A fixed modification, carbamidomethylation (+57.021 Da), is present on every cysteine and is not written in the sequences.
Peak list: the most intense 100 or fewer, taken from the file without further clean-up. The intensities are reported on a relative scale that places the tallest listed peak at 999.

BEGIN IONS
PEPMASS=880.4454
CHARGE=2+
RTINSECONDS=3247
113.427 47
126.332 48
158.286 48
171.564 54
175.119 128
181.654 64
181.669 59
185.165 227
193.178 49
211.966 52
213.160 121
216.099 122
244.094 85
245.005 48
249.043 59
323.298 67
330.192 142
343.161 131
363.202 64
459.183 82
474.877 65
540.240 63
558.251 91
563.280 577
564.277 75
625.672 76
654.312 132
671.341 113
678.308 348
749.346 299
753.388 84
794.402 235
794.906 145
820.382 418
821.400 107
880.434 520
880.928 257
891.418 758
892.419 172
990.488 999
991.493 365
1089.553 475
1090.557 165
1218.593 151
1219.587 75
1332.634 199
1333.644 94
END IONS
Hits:
1. LVSQNEVVAAAN(+0.98)AESTR - 0.99
Explained intensity: 73%
Protein match: Uncharacterized protein Rv2927c (Rv2927c, P9WL15)
Taxon: Mycobacterium tuberculosis
Neutral mass: 1758.876 Da
What each peak is: 990.488 is y(10)+ | 891.418 is y(9)+ | 563.280 is y(5)+ | 1089.553 is y(11)+ | 820.382 is y(8)+ | 991.493 is y(10)+ iso1 | 678.308 is y(6)+ | 749.346 is y(7)+ | 185.165 is a(2)+ | 1332.634 is y(13)+ | 892.419 is y(9)+ iso1 | 1090.557 is y(11)+ iso1 | 1218.593 is y(12)+ | 654.312 is b(6)-NH3+ | 343.161 is int. NEV | 175.119 is y(1)+ | 216.099 is int. SQ | 213.160 is b(2)+ | 671.341 is b(6)+ | 1333.644 is y(13)+ iso1 | 244.094 is int. NE | 753.388 is b(7)-NH3+ | 459.183 is int. SQNE | 1219.587 is y(12)+ iso1 | 363.202 is y(3)+

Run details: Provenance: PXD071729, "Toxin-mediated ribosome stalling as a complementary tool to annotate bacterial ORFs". The sample is from Mycobacterium tuberculosis H37Rv. The protease used was trypsin. The measurements were made on Orbitrap Eclipse.